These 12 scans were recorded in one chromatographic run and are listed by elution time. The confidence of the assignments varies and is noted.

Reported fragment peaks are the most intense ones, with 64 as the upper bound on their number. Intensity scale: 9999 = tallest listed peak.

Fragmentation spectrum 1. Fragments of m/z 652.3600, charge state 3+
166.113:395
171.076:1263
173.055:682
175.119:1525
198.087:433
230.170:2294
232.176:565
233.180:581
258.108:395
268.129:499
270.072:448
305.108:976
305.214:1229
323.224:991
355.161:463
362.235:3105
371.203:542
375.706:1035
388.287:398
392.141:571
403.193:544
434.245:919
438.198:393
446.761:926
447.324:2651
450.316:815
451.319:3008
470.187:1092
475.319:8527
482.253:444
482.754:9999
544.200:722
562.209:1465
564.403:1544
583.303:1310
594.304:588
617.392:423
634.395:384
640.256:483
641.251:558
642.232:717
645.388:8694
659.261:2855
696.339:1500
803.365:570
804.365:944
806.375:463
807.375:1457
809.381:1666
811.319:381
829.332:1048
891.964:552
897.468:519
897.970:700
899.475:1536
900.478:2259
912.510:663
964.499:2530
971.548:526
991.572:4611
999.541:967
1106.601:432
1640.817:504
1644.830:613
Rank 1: [TMTpro]-SSDRVDGPASN[Deamidated]LK[TMTpro] (confidence 0.95)
Protein: Collagen alpha-3(VI) chain (COL6A3, P12111)
Protein positions: 952-964
Ion assignments:
166.113:395 ?
171.076:1263 ?
173.055:682 ?
175.119:1525 ?
198.087:433 ?
230.170:2294 ?
232.176:565 ?
233.180:581 ?
258.108:395 ?
268.129:499 ?
270.072:448 ?
305.108:976 ?
305.214:1229 cleaved tag
323.224:991 ?
355.161:463 ?
362.235:3105 ?
371.203:542 internal DRV
375.706:1035 b4(2+)
388.287:398 ?
392.141:571 ?
403.193:544 ?
434.245:919 ?
438.198:393 ?
446.761:926 ?
447.324:2651 ?
450.316:815 ?
451.319:3008 y1
470.187:1092 ?
475.319:8527 ?
482.253:444 ?
482.754:9999 b6(2+)
544.200:722 ?
562.209:1465 ?
564.403:1544 y2
583.303:1310 ?
594.304:588 b3
617.392:423 ?
634.395:384 ?
640.256:483 ?
641.251:558 ?
642.232:717 ?
645.388:8694 ?
659.261:2855 ?
696.339:1500 b11(2+)
803.365:570 ?
804.365:944 ?
806.375:463 ?
807.375:1457 ?
809.381:1666 ?
811.319:381 ?
829.332:1048 ?
891.964:552 ?
897.468:519 ?
897.970:700 ?
899.475:1536 ?
900.478:2259 ?
912.510:663 ?
964.499:2530 b6
971.548:526 ?
991.572:4611 y7
999.541:967 ?
1106.601:432 y8
1640.817:504 ?
1644.830:613 ?

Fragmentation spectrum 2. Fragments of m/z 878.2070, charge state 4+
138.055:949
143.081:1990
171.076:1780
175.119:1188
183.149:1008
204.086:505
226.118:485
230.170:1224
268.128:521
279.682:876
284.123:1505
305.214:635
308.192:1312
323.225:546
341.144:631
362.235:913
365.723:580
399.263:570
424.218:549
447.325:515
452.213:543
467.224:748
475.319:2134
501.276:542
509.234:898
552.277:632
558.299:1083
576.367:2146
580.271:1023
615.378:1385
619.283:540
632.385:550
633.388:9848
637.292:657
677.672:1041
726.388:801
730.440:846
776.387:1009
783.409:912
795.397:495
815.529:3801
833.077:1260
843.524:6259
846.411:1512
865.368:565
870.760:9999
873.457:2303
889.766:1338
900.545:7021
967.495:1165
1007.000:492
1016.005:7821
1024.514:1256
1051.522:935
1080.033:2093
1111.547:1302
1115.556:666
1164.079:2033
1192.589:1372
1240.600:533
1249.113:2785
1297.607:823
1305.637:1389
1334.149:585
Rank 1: not identified

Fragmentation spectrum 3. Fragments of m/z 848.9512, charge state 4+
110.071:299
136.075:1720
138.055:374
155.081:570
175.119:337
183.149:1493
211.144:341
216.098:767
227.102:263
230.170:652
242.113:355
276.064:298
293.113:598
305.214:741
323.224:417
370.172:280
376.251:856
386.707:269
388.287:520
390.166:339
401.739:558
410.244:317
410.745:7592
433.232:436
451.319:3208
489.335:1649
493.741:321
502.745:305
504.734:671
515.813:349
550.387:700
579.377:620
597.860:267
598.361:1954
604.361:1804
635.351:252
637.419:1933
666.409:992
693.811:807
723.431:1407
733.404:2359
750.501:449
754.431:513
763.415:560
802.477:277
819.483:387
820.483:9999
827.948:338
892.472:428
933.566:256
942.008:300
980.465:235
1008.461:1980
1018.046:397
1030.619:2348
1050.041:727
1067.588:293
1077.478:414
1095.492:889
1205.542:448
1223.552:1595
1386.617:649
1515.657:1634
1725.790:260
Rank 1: [TMTpro]-TEIDK[TMTpro]PSQM[Oxidation]Q[Deamidated]VTDVQDN[Deamidated]SISVK[TMTpro] (confidence 0.85) or [TMTpro]-TEIDK[TMTpro]PSQM[Oxidation]Q[Deamidated]VTDVQ[Deamidated]DNSISVK[TMTpro] (confidence 0.10)
Protein: Fibronectin (FN1, P02751)
Protein positions: 1631-1652
Ion assignments (best match):
110.071:299 ?
136.075:1720 ?
138.055:374 ?
155.081:570 ?
175.119:337 ?
183.149:1493 ?
211.144:341 ?
216.098:767 ?
227.102:263 ?
230.170:652 ?
242.113:355 ?
276.064:298 ?
293.113:598 ?
305.214:741 cleaved tag
323.224:417 ?
370.172:280 ?
376.251:856 ?
386.707:269 ?
388.287:520 ?
390.166:339 ?
401.739:558 ?
410.244:317 ?
410.745:7592 ?
433.232:436 ?
451.319:3208 y1
489.335:1649 ?
493.741:321 ?
502.745:305 ?
504.734:671 ?
515.813:349 ?
550.387:700 y2
579.377:620 ?
597.860:267 ?
598.361:1954 b5(2+)
604.361:1804 ?
635.351:252 ?
637.419:1933 y3
666.409:992 ?
693.811:807 ?
723.431:1407 ?
733.404:2359 ?
750.501:449 y4
754.431:513 b8(2+)
763.415:560 b4
802.477:277 ?
819.483:387 ?
820.483:9999 ?
827.948:338 b9(2+)
892.472:428 b10(2+)
933.566:256 ?
942.008:300 b11(2+)
980.465:235 ?
1008.461:1980 ?
1018.046:397 ?
1030.619:2348 ?
1050.041:727 b13(2+)
1067.588:293 y7
1077.478:414 ?
1095.492:889 ?
1205.542:448 ?
1223.552:1595 ?
1386.617:649 ?
1515.657:1634 ?
1725.790:260 ?

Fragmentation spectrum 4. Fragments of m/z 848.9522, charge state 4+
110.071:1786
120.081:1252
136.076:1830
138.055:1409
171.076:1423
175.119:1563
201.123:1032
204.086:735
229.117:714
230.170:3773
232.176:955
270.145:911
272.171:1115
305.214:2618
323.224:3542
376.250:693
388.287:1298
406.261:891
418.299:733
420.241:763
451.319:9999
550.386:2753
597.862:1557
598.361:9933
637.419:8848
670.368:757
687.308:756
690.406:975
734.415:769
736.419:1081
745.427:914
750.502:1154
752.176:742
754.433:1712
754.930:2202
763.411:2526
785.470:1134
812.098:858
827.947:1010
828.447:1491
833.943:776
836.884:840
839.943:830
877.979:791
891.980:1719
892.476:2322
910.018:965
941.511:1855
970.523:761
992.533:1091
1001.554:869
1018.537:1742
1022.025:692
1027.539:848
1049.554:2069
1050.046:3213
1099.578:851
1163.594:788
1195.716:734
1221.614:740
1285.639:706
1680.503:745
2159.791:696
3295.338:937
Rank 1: [TMTpro]-TEIDK[TMTpro]PSQM[Oxidation]Q[Deamidated]VTDVQ[Deamidated]DNSISVK[TMTpro] (confidence 0.30) or [TMTpro]-TEIDK[TMTpro]PSQ[Deamidated]M[Oxidation]QVTDVQ[Deamidated]DNSISVK[TMTpro] (confidence 0.20) or [TMTpro]-TEIDK[TMTpro]PSQM[Oxidation]Q[Deamidated]VTDVQDN[Deamidated]SISVK[TMTpro] (confidence 0.15) or [TMTpro]-TEIDK[TMTpro]PSQ[Deamidated]M[Oxidation]QVTDVQDN[Deamidated]SISVK[TMTpro] (confidence 0.10) or anything else (confidence 0.25)
Ion assignments (best match):
110.071:1786 ?
120.081:1252 ?
136.076:1830 ?
138.055:1409 ?
171.076:1423 ?
175.119:1563 ?
201.123:1032 internal VT
204.086:735 ?
229.117:714 internal ID
230.170:3773 ?
232.176:955 ?
270.145:911 ?
272.171:1115 ?
305.214:2618 cleaved tag
323.224:3542 ?
376.250:693 ?
388.287:1298 ?
406.261:891 b1
418.299:733 ?
420.241:763 ?
451.319:9999 y1
550.386:2753 y2
597.862:1557 ?
598.361:9933 b5(2+)
637.419:8848 y3
670.368:757 ?
687.308:756 ?
690.406:975 b7(2+)
734.415:769 ?
736.419:1081 ?
745.427:914 b8-H2O(2+)
750.502:1154 y4
752.176:742 ?
754.433:1712 b8(2+)
754.930:2202 b8(2+) iso1
763.411:2526 b4
785.470:1134 ?
812.098:858 ?
827.947:1010 b9(2+)
828.447:1491 b9(2+) iso1
833.943:776 ?
836.884:840 ?
839.943:830 ?
877.979:791 ?
891.980:1719 ?
892.476:2322 b10(2+)
910.018:965 ?
941.511:1855 ?
970.523:761 ?
992.533:1091 b12(2+)
1001.554:869 ?
1018.537:1742 ?
1022.025:692 ?
1027.539:848 ?
1049.554:2069 ?
1050.046:3213 b13(2+)
1099.578:851 b14(2+)
1163.594:788 ?
1195.716:734 b5
1221.614:740 b16(2+)
1285.639:706 ?
1680.503:745 ?
2159.791:696 ?
3295.338:937 ?

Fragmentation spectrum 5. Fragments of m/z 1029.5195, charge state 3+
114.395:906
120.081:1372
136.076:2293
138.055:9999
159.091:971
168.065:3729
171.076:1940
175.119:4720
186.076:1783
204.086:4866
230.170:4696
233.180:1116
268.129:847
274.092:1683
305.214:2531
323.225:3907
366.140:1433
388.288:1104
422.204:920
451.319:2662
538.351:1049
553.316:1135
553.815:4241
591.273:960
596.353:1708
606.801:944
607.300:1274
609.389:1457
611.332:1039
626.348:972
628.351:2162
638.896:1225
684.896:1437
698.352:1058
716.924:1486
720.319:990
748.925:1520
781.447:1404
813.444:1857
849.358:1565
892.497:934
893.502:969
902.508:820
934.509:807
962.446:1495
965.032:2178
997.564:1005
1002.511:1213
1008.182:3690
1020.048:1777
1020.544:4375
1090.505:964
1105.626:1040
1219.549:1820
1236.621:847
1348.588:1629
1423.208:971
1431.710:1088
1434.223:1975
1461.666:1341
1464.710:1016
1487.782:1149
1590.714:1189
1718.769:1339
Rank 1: [TMTpro]-K[TMTpro]M[Oxidation]QQN[Deamidated]IQELEEQLEEEESAR (confidence 0.35) or [TMTpro]-K[TMTpro]M[Oxidation]Q[Deamidated]QNIQELEEQLEEEESAR (confidence 0.35) or [TMTpro]-K[TMTpro]M[Oxidation]QQ[Deamidated]NIQELEEQLEEEESAR (confidence 0.25)
Protein: Myosin-9 (MYH9, P35579)
Protein positions: 940-959
Ion assignments (best match):
114.395:906 ?
120.081:1372 ?
136.076:2293 ?
138.055:9999 ?
159.091:971 ?
168.065:3729 ?
171.076:1940 ?
175.119:4720 y1
186.076:1783 ?
204.086:4866 ?
230.170:4696 ?
233.180:1116 ?
268.129:847 ?
274.092:1683 ?
305.214:2531 cleaved tag
323.225:3907 ?
366.140:1433 ?
388.288:1104 ?
422.204:920 ?
451.319:2662 ?
538.351:1049 ?
553.316:1135 ?
553.815:4241 ?
591.273:960 y5
596.353:1708 ?
606.801:944 ?
607.300:1274 ?
609.389:1457 ?
611.332:1039 ?
626.348:972 ?
628.351:2162 b5(2+)
638.896:1225 ?
684.896:1437 b6(2+)
698.352:1058 ?
716.924:1486 ?
720.319:990 y6
748.925:1520 b7(2+)
781.447:1404 ?
813.444:1857 b8(2+)
849.358:1565 y7
892.497:934 ?
893.502:969 ?
902.508:820 ?
934.509:807 b10(2+)
962.446:1495 y8
965.032:2178 ?
997.564:1005 ?
1002.511:1213 ?
1008.182:3690 p-CH4SO(3+)
1020.048:1777 ?
1020.544:4375 ?
1090.505:964 y9
1105.626:1040 ?
1219.549:1820 y10
1236.621:847 ?
1348.588:1629 y11
1423.208:971 ?
1431.710:1088 ?
1434.223:1975 ?
1461.666:1341 y12
1464.710:1016 ?
1487.782:1149 ?
1590.714:1189 y13
1718.769:1339 y14

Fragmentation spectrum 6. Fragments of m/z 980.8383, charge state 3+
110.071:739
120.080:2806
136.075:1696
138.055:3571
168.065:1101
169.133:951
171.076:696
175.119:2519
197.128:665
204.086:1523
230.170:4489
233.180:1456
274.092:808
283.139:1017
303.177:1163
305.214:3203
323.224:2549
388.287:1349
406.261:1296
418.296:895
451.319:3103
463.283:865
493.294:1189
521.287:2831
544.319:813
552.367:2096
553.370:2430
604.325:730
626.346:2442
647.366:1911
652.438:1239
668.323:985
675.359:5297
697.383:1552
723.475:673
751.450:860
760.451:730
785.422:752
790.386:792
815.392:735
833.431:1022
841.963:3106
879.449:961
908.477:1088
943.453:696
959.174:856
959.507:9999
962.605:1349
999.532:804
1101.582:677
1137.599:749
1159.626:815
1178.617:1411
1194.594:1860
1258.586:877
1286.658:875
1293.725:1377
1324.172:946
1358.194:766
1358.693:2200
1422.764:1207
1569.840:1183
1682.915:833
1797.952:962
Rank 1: none found

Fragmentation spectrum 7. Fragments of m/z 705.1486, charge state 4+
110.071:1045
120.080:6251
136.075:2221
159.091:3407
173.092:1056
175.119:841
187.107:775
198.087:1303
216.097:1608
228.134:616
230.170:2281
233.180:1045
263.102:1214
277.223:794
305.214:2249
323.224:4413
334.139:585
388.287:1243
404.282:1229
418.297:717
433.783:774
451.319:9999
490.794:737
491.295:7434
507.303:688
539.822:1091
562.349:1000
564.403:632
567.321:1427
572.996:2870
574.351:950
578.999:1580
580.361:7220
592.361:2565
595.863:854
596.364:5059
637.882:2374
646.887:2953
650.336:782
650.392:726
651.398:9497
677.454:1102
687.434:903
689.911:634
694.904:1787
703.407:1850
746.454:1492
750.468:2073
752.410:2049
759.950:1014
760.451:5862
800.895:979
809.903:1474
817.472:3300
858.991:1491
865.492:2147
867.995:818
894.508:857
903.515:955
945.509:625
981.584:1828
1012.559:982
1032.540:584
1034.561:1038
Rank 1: none found

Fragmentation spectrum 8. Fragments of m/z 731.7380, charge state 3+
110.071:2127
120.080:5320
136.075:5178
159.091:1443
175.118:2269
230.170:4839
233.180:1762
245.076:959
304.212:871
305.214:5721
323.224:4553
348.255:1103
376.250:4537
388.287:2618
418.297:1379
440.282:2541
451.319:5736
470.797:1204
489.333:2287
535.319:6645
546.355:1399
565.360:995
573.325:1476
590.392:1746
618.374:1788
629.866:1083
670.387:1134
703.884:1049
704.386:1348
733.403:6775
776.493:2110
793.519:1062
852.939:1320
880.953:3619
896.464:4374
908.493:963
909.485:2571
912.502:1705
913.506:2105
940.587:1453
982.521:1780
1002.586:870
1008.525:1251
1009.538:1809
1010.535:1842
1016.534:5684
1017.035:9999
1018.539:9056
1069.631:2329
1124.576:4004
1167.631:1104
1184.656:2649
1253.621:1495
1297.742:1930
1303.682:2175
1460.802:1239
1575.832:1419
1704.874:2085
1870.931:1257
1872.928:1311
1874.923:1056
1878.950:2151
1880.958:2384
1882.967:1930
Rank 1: [TMTpro]-AIEDYIN[Deamidated]EFSVRK[TMTpro] (confidence 0.99)
Protein: Complement component C9 (C9, P02748)
Protein positions: 497-509
Ion assignments:
110.071:2127 ?
120.080:5320 Imm-F
136.075:5178 Imm-Y
159.091:1443 ?
175.118:2269 ?
230.170:4839 ?
233.180:1762 ?
245.076:959 internal ED
304.212:871 y2(2+)
305.214:5721 cleaved tag
323.224:4553 ?
348.255:1103 a1
376.250:4537 b1
388.287:2618 ?
418.297:1379 ?
440.282:2541 ?
451.319:5736 y1
470.797:1204 y5(2+)
489.333:2287 b2
535.319:6645 y6(2+)
546.355:1399 ?
565.360:995 ?
573.325:1476 ?
590.392:1746 ?
618.374:1788 b3
629.866:1083 ?
670.387:1134 ?
703.884:1049 ?
704.386:1348 ?
733.403:6775 b4
776.493:2110 y4-NH3
793.519:1062 y4
852.939:1320 y11(2+)
880.953:3619 ?
896.464:4374 b5
908.493:963 ?
909.485:2571 y12(2+)
912.502:1705 ?
913.506:2105 ?
940.587:1453 y5
982.521:1780 ?
1002.586:870 ?
1008.525:1251 ?
1009.538:1809 ?
1010.535:1842 ?
1016.534:5684 ?
1017.035:9999 ?
1018.539:9056 ?
1069.631:2329 y6
1124.576:4004 b7
1167.631:1104 y7-NH3
1184.656:2649 y7
1253.621:1495 b8
1297.742:1930 y8
1303.682:2175 ?
1460.802:1239 y9
1575.832:1419 y10
1704.874:2085 y11
1870.931:1257 ?
1872.928:1311 ?
1874.923:1056 ?
1878.950:2151 ?
1880.958:2384 ?
1882.967:1930 ?

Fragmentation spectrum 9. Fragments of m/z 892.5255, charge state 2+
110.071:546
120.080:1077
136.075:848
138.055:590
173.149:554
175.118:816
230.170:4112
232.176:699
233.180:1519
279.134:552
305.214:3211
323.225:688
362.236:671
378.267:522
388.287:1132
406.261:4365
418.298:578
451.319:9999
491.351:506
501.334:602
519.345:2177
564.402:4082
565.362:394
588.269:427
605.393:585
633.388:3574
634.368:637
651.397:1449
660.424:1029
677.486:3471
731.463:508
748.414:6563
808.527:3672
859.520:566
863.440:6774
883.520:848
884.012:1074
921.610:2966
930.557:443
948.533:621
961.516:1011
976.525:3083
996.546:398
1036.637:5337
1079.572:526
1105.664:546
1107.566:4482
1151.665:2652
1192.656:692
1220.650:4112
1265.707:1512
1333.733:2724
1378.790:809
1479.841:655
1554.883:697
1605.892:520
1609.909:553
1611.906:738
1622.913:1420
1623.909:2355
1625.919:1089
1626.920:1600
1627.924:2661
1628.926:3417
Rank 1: [TMTpro]-TLNN[Deamidated]DIMLIK[TMTpro] (confidence 0.99)
Ion assignments:
110.071:546 ?
120.080:1077 ?
136.075:848 ?
138.055:590 ?
173.149:554 ?
175.118:816 ?
230.170:4112 ?
232.176:699 ?
233.180:1519 ?
279.134:552 ?
305.214:3211 cleaved tag
323.225:688 ?
362.236:671 ?
378.267:522 a1
388.287:1132 ?
406.261:4365 b1
418.298:578 ?
451.319:9999 y1
491.351:506 a2
501.334:602 b2-H2O
519.345:2177 b2
564.402:4082 y2
565.362:394 ?
588.269:427 ?
605.393:585 a3
633.388:3574 b3
634.368:637 ?
651.397:1449 ?
660.424:1029 ?
677.486:3471 y3
731.463:508 ?
748.414:6563 b4
808.527:3672 y4
859.520:566 ?
863.440:6774 b5
883.520:848 p-H2O(2+)
884.012:1074 p-NH3(2+)
921.610:2966 y5
930.557:443 ?
948.533:621 a6
961.516:1011 ?
976.525:3083 b6
996.546:398 ?
1036.637:5337 y6
1079.572:526 a7
1105.664:546 ?
1107.566:4482 b7
1151.665:2652 y7
1192.656:692 a8
1220.650:4112 b8
1265.707:1512 y8
1333.733:2724 b9
1378.790:809 y9
1479.841:655 ?
1554.883:697 ?
1605.892:520 ?
1609.909:553 ?
1611.906:738 ?
1622.913:1420 ?
1623.909:2355 ?
1625.919:1089 ?
1626.920:1600 ?
1627.924:2661 ?
1628.926:3417 ?

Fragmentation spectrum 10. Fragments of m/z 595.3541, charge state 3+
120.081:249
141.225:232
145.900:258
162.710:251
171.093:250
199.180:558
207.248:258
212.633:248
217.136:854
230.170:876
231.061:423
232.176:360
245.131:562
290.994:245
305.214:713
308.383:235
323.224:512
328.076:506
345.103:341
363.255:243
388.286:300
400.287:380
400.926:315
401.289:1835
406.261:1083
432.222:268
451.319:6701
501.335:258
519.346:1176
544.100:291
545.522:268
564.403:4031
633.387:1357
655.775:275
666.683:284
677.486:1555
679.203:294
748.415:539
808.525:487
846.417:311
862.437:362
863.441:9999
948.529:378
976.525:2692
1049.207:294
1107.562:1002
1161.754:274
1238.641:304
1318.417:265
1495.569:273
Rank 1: [TMTpro]-TLNN[Deamidated]DIMLIK[TMTpro] (confidence 0.98)
Ion assignments:
120.081:249 ?
141.225:232 ?
145.900:258 ?
162.710:251 ?
171.093:250 ?
199.180:558 ?
207.248:258 ?
212.633:248 ?
217.136:854 internal IM-CO
230.170:876 ?
231.061:423 internal N[Deamidated]D
232.176:360 ?
245.131:562 internal IM
290.994:245 ?
305.214:713 cleaved tag
308.383:235 ?
323.224:512 ?
328.076:506 ?
345.103:341 internal NN[Deamidated]D
363.255:243 ?
388.286:300 ?
400.287:380 ?
400.926:315 ?
401.289:1835 ?
406.261:1083 b1
432.222:268 ?
451.319:6701 y1
501.335:258 b2-H2O
519.346:1176 b2
544.100:291 ?
545.522:268 ?
564.403:4031 y2
633.387:1357 b3
655.775:275 ?
666.683:284 ?
677.486:1555 y3
679.203:294 ?
748.415:539 b4
808.525:487 y4
846.417:311 b5-NH3
862.437:362 ?
863.441:9999 b5
948.529:378 a6
976.525:2692 b6
1049.207:294 ?
1107.562:1002 b7
1161.754:274 ?
1238.641:304 ?
1318.417:265 ?
1495.569:273 ?

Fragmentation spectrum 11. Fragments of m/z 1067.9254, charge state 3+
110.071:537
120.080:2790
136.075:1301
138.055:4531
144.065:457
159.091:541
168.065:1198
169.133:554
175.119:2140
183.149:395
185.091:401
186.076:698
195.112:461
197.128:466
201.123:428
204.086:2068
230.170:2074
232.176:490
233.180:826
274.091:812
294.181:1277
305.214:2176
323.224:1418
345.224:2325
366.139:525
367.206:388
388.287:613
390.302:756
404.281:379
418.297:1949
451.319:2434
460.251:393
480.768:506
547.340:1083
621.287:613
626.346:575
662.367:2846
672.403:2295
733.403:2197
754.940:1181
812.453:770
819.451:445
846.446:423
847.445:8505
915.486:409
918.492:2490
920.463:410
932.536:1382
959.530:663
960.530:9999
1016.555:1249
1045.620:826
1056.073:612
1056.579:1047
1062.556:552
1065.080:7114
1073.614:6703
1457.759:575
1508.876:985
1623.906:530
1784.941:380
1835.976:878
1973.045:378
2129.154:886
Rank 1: unassigned

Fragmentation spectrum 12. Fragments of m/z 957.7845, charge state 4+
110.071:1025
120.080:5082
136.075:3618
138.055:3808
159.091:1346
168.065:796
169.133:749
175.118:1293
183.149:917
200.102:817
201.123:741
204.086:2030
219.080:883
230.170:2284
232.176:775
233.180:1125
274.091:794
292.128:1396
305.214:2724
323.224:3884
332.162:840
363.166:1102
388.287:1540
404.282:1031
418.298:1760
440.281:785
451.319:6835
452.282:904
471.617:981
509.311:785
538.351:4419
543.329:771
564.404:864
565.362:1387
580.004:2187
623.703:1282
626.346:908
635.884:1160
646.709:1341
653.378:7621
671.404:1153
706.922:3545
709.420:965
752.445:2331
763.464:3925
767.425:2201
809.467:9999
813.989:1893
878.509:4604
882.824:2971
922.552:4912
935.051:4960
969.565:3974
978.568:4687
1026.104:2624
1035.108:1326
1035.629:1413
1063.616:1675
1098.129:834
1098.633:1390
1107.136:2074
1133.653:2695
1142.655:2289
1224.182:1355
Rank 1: no confident match

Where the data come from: The sample derives from Homo sapiens. Proteins were cut into peptides with trypsin. The instrument in this experiment was Orbitrap Exploris 480; ions were fragmented by HCD.